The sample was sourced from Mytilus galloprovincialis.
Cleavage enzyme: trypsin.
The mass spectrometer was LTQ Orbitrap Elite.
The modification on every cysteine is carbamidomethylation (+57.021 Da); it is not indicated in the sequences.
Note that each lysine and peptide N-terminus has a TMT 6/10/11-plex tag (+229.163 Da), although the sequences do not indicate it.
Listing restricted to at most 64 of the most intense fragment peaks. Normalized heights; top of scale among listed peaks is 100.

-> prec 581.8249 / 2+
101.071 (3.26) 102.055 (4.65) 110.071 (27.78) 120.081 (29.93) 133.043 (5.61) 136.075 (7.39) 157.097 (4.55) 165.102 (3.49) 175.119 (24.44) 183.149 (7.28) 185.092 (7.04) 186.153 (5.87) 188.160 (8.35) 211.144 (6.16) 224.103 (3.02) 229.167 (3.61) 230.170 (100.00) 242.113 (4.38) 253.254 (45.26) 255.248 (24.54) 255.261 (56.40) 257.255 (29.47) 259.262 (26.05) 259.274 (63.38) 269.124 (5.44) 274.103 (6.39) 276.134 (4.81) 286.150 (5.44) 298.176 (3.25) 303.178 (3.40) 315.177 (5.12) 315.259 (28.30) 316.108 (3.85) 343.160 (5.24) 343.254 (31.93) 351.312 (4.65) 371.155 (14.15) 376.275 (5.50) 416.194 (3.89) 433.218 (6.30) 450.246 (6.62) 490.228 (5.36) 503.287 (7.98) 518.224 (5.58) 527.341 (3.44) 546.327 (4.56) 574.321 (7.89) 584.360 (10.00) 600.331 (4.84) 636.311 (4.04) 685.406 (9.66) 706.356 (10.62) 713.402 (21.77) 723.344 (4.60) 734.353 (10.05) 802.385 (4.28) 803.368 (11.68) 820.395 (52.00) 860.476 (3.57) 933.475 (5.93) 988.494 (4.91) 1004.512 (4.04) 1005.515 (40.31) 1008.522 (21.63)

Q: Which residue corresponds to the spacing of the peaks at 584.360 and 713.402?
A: Delta = 129.042; match: glutamate (E) (residue mass 129.043).

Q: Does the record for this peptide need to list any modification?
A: None to report.

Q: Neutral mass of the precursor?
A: The neutral mass is 1161.635 Da, from (m/z − 1.00728) × 2.

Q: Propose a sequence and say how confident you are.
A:
  LPSGEFQR [very high, 99%]

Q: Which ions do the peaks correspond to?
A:
101.071,imm Q
102.055,imm E
120.081,imm F
175.119,y1
224.103,internal PSG-H2O
230.170,cleaved tag
242.113,internal PSG
274.103,internal SGE
286.150,y2-NH3
303.178,y2
315.259,a1
343.254,b1
371.155,internal PSGE
433.218,y3-NH3
450.246,y3
518.224,internal PSGEF
527.341,b3
584.360,b4
636.311,y5
685.406,a5
713.402,b5
723.344,y6
802.385,y7-H2O
803.368,y7-NH3
820.395,y7
860.476,b6

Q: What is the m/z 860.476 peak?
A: mz=860.476; ion=b6; description=the first 6 residues (LPSGEF), charge 1+

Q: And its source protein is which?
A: DNA sliding clamp PCNA (MGAL_10B035021, A0A8B6DWP9), residues 139 to 146.